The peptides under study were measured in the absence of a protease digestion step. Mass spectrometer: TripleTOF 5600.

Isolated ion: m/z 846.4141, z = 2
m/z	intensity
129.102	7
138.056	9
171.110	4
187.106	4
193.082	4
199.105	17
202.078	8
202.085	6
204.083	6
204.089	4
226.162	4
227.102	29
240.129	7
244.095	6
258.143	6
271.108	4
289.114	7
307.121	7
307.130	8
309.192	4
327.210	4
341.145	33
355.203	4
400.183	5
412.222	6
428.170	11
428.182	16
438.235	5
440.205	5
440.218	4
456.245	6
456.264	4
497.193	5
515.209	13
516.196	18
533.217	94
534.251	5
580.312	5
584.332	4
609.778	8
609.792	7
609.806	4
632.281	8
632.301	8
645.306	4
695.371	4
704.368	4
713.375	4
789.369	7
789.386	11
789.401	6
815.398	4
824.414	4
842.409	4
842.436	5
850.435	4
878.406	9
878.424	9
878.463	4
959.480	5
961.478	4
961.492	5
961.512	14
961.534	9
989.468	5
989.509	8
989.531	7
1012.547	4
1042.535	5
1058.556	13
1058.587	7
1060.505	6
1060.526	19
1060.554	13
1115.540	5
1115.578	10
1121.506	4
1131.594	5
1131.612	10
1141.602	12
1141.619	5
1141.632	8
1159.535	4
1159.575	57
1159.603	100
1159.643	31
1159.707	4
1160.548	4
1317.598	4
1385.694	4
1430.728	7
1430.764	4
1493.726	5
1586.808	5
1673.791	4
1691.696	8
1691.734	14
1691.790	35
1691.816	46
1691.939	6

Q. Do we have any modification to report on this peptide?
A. Modifications to report: none.

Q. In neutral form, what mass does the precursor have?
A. First m/z − 1.00728, then × 2: 1690.814 Da.

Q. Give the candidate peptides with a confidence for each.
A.
#1 TPKEKEEFAVPENSS: near certain, 99%

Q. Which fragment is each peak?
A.
193.082  y(2)
307.121  y(3)
533.217  y(5)
632.281  y(6)
1493.726  y(13)
199.105  b(2)
456.245  b(4)
584.332  b(5)
713.375  b(6)
842.436  b(7)
989.509  b(8)
1060.526  b(9)
1159.603  b(10)
580.312  b(10) 2+
1385.694  b(12)
289.114  y(3)-H2O
515.209  y(5)-H2O
516.196  y(5)-NH3
609.792  y(11)-H2O 2+
309.192  b(3)-H2O
438.235  b(4)-H2O
695.371  b(6)-H2O
824.414  b(7)-H2O
1042.535  b(9)-H2O
1141.602  b(10)-H2O
171.110  a(2)
961.492  a(8)
1691.816  p
341.145  int PEN

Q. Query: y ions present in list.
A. y2, y3, y5, y6 and y13.

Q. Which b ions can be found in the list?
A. b2, b4, b5, b6, b7, b8, b9, b10 and b12.